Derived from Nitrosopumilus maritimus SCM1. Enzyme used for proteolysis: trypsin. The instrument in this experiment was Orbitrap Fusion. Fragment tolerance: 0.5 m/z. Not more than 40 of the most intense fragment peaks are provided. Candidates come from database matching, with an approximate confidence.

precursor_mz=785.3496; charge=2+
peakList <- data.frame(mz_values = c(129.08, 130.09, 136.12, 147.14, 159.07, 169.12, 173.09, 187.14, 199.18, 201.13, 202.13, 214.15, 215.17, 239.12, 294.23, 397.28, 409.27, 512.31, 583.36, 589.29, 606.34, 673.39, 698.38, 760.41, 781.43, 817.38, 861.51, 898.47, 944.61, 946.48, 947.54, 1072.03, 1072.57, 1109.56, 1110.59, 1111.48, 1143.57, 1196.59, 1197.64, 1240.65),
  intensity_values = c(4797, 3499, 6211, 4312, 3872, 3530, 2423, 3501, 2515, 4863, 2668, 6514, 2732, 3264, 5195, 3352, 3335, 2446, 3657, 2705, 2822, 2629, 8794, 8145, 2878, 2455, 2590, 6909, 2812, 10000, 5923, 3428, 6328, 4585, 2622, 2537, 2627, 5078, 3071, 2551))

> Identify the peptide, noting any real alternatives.
- TGTNSYWSTYDFK (high)

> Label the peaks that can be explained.
y7 (946.48); y6 (760.41); immonium Y (136.12); y7 13C (947.54); y2 (294.23); y9 (1196.59); y1-H2O (129.08); y8 (1109.56); y1 (147.14); y3 (409.27); y9 13C (1197.64); b6-H2O (606.34); y5 (673.39); b10-H2O (1143.57); y8 13C (1110.59)

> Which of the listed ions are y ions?
y1, y2, y3, y5, y6, y7, y8 and y9.

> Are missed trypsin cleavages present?
No missed cleavages.